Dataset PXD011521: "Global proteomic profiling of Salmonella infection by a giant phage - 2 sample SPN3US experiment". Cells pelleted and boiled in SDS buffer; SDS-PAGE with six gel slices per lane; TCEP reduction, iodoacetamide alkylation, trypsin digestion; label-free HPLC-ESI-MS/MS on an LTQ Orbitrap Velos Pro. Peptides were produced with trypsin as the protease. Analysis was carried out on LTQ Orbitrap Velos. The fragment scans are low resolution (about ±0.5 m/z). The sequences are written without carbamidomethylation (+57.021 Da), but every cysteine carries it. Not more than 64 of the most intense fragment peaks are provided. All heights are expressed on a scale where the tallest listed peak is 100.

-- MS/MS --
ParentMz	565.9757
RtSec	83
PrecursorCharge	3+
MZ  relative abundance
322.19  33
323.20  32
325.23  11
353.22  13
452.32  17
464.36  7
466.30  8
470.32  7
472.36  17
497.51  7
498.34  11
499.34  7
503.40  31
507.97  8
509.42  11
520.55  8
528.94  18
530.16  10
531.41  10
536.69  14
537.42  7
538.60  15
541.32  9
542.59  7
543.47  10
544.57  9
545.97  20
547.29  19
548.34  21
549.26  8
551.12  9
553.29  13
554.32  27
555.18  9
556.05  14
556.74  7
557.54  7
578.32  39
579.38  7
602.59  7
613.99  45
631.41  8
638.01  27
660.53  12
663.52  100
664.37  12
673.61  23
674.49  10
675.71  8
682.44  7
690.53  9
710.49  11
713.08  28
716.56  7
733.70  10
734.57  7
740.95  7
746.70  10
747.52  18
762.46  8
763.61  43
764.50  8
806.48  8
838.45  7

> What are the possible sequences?
GLTVVAVLHDINM[+15.9949]AAR
How sure: 99%
Other possibilities: nothing close

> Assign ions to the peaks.
353.22 [b4-H2O or y9 3+]; 452.32 [b5-H2O]; 464.36 [y4]; 470.32 [b5]; 472.36 [y8 2+]; 503.40 [b10 2+]; 528.94 [y9 2+]; 541.32 [b6]; 578.32 [y5]; 579.38 [y5 iso1]; 613.99 [y11 2+]; 663.52 [y12 2+]; 690.53 [b13 2+]; 713.08 [y13 2+]; 763.61 [y14 2+]; 806.48 [y7]

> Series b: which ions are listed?
b5, b6, b10 and b13.

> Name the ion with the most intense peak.
m/z: 663.52 | Ion: y12 2+ | Description: the last 12 residues (VAVLHDINMAAR), charge 2+

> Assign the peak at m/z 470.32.
m/z 470.32 is due to b5, that is, the first 5 residues (GLTVV), charge 1+.

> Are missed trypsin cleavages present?
None.